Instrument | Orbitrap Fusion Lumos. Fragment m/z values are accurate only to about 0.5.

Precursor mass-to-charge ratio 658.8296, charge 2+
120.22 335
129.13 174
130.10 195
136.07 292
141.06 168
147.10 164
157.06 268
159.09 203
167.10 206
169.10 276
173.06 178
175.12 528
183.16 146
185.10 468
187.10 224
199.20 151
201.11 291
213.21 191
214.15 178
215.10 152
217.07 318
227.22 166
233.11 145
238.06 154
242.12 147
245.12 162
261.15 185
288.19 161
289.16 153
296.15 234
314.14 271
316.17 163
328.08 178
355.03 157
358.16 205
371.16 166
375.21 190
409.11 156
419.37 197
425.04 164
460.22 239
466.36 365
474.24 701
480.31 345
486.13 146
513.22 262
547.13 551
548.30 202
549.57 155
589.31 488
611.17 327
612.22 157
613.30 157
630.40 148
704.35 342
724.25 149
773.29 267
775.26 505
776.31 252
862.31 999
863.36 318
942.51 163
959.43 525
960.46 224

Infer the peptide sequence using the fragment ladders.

Precursor at m/z 658.8296 and 2+, hence neutral mass 1315.645 Da.

The y ladder begins at 19.018 (water plus a proton) and is read from the C-terminus:
y1 175.12: +156.10 = R
y2 288.19: +113.07 = L/I
y3 375.21: +87.02 = S
y4 474.24: +99.03 = V
y5 589.31: +115.07 = D
y6 704.35: +115.04 = D
y7 775.26: +70.91 = A
y8 862.31: +87.05 = S
y9 959.43: +97.12 = P
Beyond the last y ion, up to the whole peptide (MH+): 357.22 = an unread stretch

Result: <gap 357.22>PSADDVSLR, incomplete where a mass is shown. Read L as L or I.

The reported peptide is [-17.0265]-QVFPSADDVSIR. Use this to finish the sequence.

[-17.0265]-QVF weighs 357.169, for the gap of 357.22.
Peptide mass: 1315.641 Da (calculated).

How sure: confident, 99%
Matched peaks:
  120.22 imm(F)
  157.06 y1-18
  175.12 y1
  183.16 a2
  288.19 y2
  358.16 b3
  375.21 y3
  474.24 y4
  480.31 y9^2+
  589.31 y5
  704.35 y6
  775.26 y7
  776.31 y7 isotope
  862.31 y8
  863.36 y8 isotope
  942.51 b9 or y9-17
  959.43 y9
  960.46 y9 isotope